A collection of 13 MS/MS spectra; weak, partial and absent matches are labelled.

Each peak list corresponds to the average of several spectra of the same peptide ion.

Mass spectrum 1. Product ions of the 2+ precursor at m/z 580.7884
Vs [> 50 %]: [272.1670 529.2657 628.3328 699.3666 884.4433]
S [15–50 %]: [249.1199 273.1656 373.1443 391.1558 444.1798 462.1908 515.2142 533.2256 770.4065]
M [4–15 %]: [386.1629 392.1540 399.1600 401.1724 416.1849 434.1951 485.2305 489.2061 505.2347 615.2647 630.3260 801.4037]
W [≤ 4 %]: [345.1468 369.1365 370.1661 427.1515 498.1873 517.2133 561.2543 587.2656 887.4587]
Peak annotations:
272.1670 → y2 +PR
529.2657 → y5 +AAD
628.3328 → y6 +V
699.3666 → y7 +A
770.4065 → y8 +A
884.4433 → y9 +N
391.1558 → b3 +EFN
462.1908 → b4 +A
533.2256 → b5 +A
370.1661 → y3-NH3
373.1443 → b3-H2O
444.1798 → b4-H2O
515.2142 → b5-H2O
615.2647 → b6-NH3
249.1199 → a2
434.1951 → a4
505.2347 → a5
273.1656 → y2 isotope
392.1540 → b3 isotope
Putative peptide: EFNAAVAADPR (prob. 0.99)
Chemical formula: C50H77N15O17
Monoisotopic mass: 1159.5622 Da

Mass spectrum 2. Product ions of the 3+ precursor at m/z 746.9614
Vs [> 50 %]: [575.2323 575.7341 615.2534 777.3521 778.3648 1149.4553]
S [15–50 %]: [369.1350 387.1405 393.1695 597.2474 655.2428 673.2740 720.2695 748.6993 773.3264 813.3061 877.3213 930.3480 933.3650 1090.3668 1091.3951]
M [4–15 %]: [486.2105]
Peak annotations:
777.3521 → y8
1149.4553 → y11 +PDC[+57.0215]
575.2323 → y11++
655.2428 → y12++ +C[+57.0215]
877.3213 → y16++
387.1405 → b3 +EEQ
486.2105 → b4 +V
615.2534 → b5 +E
930.3480 → b8 +GEE
1090.3668 → b9 +C[+57.0215]
369.1350 → b3-H2O
597.2474 → b5-H2O
575.7341 → y11++ isotope
778.3648 → y8 isotope
Putative peptide: EEQVEGEEC[+57.0215]PDC[+57.0215]GGTGLC[+57.0215]GR (prob. 0.90)
Chemical formula: C85H135N27O38S3
Monoisotopic mass: 2237.8623 Da

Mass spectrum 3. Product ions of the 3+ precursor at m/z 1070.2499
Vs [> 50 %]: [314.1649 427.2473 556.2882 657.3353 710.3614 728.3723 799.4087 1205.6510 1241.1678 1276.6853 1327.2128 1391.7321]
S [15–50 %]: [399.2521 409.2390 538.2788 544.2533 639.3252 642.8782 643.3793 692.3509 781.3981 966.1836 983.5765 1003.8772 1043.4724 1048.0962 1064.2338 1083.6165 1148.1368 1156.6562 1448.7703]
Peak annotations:
1156.6562 → y10
642.8782 → y11++ +K
983.5765 → y18++
1048.0962 → y19++ +E
1083.6165 → y20++ +A
1148.1368 → y21++ +E
1205.6510 → y22++ +D
1241.1678 → y23++ +A
1276.6853 → y24++ +A
1327.2128 → y25++ +T
1391.7321 → y26++ +E
314.1649 → b3 +EAL
427.2473 → b4 +I
556.2882 → b5 +E
657.3353 → b6 +T
728.3723 → b7 +A
799.4087 → b8 +A
1043.4724 → b10 +DE
409.2390 → b4-H2O
538.2788 → b5-H2O
639.3252 → b6-H2O
710.3614 → b7-H2O
781.3981 → b8-H2O
399.2521 → a4
1064.2338 → precursor-H2O+++
643.3793 → y11++ isotope
Putative peptide: EALIETAADEAEGADILLVKPGLPYLDIIR (prob. 0.90)
Chemical formula: C145H238N34O47
Monoisotopic mass: 3207.7279 Da

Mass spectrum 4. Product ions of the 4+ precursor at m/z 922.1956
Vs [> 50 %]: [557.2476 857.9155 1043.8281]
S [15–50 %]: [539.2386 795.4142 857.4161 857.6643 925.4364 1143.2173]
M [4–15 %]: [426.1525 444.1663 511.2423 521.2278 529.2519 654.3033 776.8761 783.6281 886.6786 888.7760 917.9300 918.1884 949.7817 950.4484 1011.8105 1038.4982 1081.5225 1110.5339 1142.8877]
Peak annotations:
795.4142 → y7
776.8761 → y13++
925.4364 → y16++ +PAE
1043.8281 → y28+++
1081.5225 → y29+++ +L
1110.5339 → y30+++ +S
1142.8877 → y31+++ +P
857.4161 → y31++++
444.1663 → b5
557.2476 → b6 +L
654.3033 → b7 +P
426.1525 → b5-H2O
539.2386 → b6-H2O
529.2519 → a6
917.9300 → precursor-NH3++++
857.6643 → y31++++ isotope
857.9155 → y31++++ 2nd isotope
918.1884 → precursor-NH3++++ isotope
1143.2173 → y31+++ isotope
Putative peptide: GSDPSLPSVLLNSHMDSVPAEPEHWAHPPFAAHR (prob. 0.60) / anything else (prob. 0.40)

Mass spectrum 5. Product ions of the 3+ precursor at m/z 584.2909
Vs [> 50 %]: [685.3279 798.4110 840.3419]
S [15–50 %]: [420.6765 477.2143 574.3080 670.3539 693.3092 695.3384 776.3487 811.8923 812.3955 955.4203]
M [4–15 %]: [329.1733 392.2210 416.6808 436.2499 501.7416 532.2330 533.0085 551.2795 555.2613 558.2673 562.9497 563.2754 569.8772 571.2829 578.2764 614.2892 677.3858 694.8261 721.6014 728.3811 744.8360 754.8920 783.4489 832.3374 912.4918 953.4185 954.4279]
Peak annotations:
693.3092 → y6
840.3419 → y7 +M[+15.9949]
420.6765 → y7++
953.4185 → y8 +L
477.2143 → y8++
694.8261 → y12++
811.8923 → y14++ +PH
685.3279 → b7
798.4110 → b8 +L
558.2673 → b11++ +LM[+15.9949]G
776.3487 → y7-CH4SO
562.9497 → precursor-CH4SO+++
578.2764 → precursor-H2O+++
436.2499 → internal PPQL
670.3539 → internal PHPPQL
563.2754 → precursor-CH4SO+++ isotope
812.3955 → y14++ isotope
Putative peptide: GAPHPPQLLM[+15.9949]GDTWSK (prob. 0.90)
Chemical formula: C78H119N21O23S
Monoisotopic mass: 1749.8508 Da

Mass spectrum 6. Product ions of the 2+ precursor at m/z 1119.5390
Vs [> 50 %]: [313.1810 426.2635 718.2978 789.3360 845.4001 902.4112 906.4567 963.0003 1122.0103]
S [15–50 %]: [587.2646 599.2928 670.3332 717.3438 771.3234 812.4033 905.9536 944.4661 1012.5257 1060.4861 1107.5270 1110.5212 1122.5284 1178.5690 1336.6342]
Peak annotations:
717.3438 → y7
845.4001 → y8 +Q
944.4661 → y9 +V
1107.5270 → y10 +Y
1178.5690 → y11 +A
1336.6342 → y13 +GT
587.2646 → b5
718.2978 → b6 +M
789.3360 → b7 +A
902.4112 → b8 +I
1060.4861 → b10 +GT
771.3234 → b7-H2O
1110.5212 → precursor-H2O++
Putative peptide: ENETLMAIGTAYVQGEDVAAR (prob. 0.90)
Chemical formula: C94H152N26O35S
Monoisotopic mass: 2237.0634 Da

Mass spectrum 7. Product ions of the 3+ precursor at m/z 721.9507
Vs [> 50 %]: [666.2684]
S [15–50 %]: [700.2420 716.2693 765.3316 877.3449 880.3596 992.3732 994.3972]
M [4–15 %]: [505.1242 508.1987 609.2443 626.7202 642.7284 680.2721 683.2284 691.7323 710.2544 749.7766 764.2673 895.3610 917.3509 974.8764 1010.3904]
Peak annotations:
508.1987 → y4
609.2443 → y5 +T
666.2684 → y6 +G
765.3316 → y7 +V
880.3596 → y8 +D
994.3972 → y9 +N
917.3509 → y16++
895.3610 → b8
1010.3904 → b9 +D
642.7284 → b11++ +C[+57.0215]N
700.2420 → b12++ +D
749.7766 → b13++ +V
626.7202 → y11-NH3++
764.2673 → b7-H2O
877.3449 → b8-H2O
992.3732 → b9-H2O
691.7323 → b12-NH3++
716.2693 → precursor-NH3+++
505.1242 → internal DC[+57.0215]ND
680.2721 → internal PHC[+57.0215]GID
Putative peptide: ESNPHC[+57.0215]GIDC[+57.0215]NDVGTN[+0.9840]DMK (prob. 0.99)
Chemical formula: C83H130N26O36S3
Monoisotopic mass: 2162.8303 Da

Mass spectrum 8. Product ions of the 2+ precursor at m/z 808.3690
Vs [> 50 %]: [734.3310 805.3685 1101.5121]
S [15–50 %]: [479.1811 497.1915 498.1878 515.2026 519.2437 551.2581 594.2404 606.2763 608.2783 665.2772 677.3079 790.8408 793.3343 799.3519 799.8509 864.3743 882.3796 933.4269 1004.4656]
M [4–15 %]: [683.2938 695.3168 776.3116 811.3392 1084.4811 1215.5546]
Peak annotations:
519.2437 → y4
606.2763 → y5 +S
677.3079 → y6 +A
734.3310 → y7 +G
805.3685 → y8 +A
933.4269 → y9 +Q
1004.4656 → y10 +A
1101.5121 → y11 +P
551.2581 → y11++
1215.5546 → y12 +N
608.2783 → y12++
695.3168 → y14++ +SS
515.2026 → b5
683.2938 → b7 +PA
811.3392 → b8 +Q
882.3796 → b9 +A
1084.4811 → y11-NH3
497.1915 → b5-H2O
594.2404 → b6-H2O
665.2772 → b7-H2O
793.3343 → b8-H2O
864.3743 → b9-H2O
799.3519 → precursor-H2O++
799.8509 → precursor-NH3++
498.1878 → b5-H2O isotope
Putative peptide: EPSSNPAQAGASSEQR (prob. 0.99)
Chemical formula: C63H102N22O28
Monoisotopic mass: 1614.7234 Da

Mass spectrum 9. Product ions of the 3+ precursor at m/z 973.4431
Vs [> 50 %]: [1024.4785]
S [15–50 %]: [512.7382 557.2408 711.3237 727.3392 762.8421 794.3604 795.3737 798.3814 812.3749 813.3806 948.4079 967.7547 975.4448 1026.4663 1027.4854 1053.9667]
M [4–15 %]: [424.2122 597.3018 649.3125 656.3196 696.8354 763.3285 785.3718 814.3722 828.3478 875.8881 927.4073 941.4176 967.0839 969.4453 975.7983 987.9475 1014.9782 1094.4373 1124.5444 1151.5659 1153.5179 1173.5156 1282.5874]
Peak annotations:
557.2408 → y5
656.3196 → y6 +V
727.3392 → y7 +A
798.3814 → y8 +A
927.4073 → y9 +E
1024.4785 → y10 +P
512.7382 → y10++
1153.5179 → y11 +E
762.8421 → y14++ +QDQ
1053.9667 → y20++
424.2122 → b3 +FIY
812.3749 → b7
1151.5659 → b10 +PEL
875.8881 → y17-NH3++
794.3604 → b7-H2O
967.7547 → precursor-NH3+++
795.3737 → b7-H2O isotope
813.3806 → b7 isotope
814.3722 → b7 2nd isotope
Putative peptide: FIYTDTAPELDGAQDQEPEAAVAMAQH (prob. 0.90)
Chemical formula: C126H188N32O46S
Monoisotopic mass: 2917.3076 Da

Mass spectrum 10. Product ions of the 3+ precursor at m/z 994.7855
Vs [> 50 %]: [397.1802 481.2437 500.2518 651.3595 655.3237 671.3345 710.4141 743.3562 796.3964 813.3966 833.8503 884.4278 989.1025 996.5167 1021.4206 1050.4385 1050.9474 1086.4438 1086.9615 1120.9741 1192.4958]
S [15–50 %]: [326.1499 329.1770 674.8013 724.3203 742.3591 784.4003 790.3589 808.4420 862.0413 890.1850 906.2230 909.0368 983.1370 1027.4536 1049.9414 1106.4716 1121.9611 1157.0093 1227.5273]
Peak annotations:
1021.4206 → y22++
1049.9414 → y23++ +G
1120.9741 → y25++ +AA
1227.5273 → y28++ +AAA
671.3345 → b7
742.3591 → b8 +A
813.3966 → b9 +A
884.4278 → b10 +A
989.1025 → precursor-NH3+++
329.1770 → internal LSQ
1050.4385 → y23++ isotope
1050.9474 → y23++ 2nd isotope
Putative peptide: EALSQAAAAAGGGPQASDGGDSDPSSASGTHVR (prob. 0.60) / anything else (prob. 0.40)

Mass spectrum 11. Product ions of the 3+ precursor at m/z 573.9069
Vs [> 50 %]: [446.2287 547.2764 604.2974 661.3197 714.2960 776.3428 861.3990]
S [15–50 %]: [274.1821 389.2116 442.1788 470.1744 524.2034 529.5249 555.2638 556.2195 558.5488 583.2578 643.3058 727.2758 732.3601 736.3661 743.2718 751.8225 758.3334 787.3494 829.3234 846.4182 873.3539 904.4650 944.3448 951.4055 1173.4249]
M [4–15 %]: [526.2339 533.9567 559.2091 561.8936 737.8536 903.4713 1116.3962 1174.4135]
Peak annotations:
274.1821 → y2 +VR
389.2116 → y3 +D
446.2287 → y4 +G
547.2764 → y5 +T
604.2974 → y6 +G
661.3197 → y7 +G
776.3428 → y8 +D
470.1744 → b5
583.2578 → b6 +L
714.2960 → b7 +M
829.3234 → b8 +N[+0.9840]
944.3448 → b9 +D
1116.3962 → b11 +DG
1173.4249 → b12 +G
643.3058 → y7-H2O
758.3334 → y8-H2O
873.3539 → y9-H2O
442.1788 → a5
555.2638 → a6
1174.4135 → b12 isotope
Putative peptide: GGSMHLMN[+0.9840]DDGGTGDVR (prob. 0.99)
Chemical formula: C66H106N22O28S2
Monoisotopic mass: 1718.6988 Da

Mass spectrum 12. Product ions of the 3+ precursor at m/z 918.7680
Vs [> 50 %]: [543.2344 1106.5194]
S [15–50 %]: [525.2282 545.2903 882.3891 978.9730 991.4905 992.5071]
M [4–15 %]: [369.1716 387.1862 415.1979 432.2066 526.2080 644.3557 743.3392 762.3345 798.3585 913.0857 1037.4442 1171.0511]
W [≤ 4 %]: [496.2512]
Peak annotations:
545.2903 → y5
644.3557 → y6 +V
991.4905 → y9 +PSY
496.2512 → y9++
1106.5194 → y10 +D
978.9730 → y18++
543.2344 → b5
798.3585 → b8 +PSA
743.3392 → b15++
882.3891 → b17++ +YD
525.2282 → b5-H2O
526.2080 → b5-NH3
913.0857 → precursor-NH3+++
992.5071 → y9 isotope
Putative peptide: EDGLQPSAPPHAVDAYDPSYVPDSVK (prob. 0.90)
Chemical formula: C122H180N30O43
Monoisotopic mass: 2753.2821 Da

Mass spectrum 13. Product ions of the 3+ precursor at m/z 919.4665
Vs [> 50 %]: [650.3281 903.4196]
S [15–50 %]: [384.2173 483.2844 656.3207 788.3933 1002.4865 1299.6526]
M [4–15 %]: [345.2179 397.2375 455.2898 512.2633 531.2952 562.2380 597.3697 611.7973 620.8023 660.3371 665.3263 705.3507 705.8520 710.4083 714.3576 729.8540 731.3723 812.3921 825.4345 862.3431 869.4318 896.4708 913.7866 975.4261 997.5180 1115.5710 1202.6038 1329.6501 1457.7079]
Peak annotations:
345.2179 → y3 +AVR
531.2952 → y4 +W
660.3371 → y5 +E
731.3723 → y6 +A
788.3933 → y7 +G
903.4196 → y8 +D
1002.4865 → y9 +V
1115.5710 → y10 +L
1202.6038 → y11 +S
1299.6526 → y12 +P
650.3281 → y12++
714.3576 → y13++ +Q
384.2173 → b5
483.2844 → b6 +V
710.4083 → b8 +LN
825.4345 → b9 +D
896.4708 → b10 +A
997.5180 → b11 +T
1329.6501 → b15
1457.7079 → b16 +Q
705.3507 → y13-H2O++
455.2898 → a6
913.7866 → precursor-NH3+++
397.2375 → internal PSLV
512.2633 → internal PSLVD
705.8520 → y13-H2O++ isotope
Putative peptide: GGVGLVLNDATSSSAQPSLVDGAEWAVR (prob. 0.99)
Chemical formula: C118H190N34O42
Monoisotopic mass: 2755.3777 Da

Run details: Taxon: Zea mays. Fragmentation used: CID.